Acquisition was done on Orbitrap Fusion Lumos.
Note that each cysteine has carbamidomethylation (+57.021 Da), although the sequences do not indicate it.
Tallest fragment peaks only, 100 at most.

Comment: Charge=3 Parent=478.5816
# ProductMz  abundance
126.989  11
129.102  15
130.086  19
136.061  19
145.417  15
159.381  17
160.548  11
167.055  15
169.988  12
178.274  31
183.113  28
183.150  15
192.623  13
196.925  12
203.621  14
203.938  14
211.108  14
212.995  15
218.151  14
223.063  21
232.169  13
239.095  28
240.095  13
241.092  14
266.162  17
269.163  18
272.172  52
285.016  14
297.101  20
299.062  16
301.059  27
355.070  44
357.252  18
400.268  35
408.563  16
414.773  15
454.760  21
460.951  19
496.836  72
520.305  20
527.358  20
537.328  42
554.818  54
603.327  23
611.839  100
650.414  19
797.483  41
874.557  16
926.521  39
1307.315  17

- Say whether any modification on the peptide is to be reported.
  Yes. Modification list: phosphorylation on S3.

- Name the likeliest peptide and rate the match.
  LNS[+79.9663]LEFLHKPR - very strong, 99%

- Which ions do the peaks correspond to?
  y2 = 272.172; y3 = 400.268; y4 = 537.328; y4++ = 269.163; y5 = 650.414; y6 = 797.483; y7 = 926.521; y8++ = 520.305; y7-H2O++ = 454.760; y9-H3PO4++ = 554.818; y10-H3PO4++ = 611.839; b2-NH3 = 211.108

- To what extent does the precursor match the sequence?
  With a calculated m/z of 478.5815, the error comes to +0.1 ppm.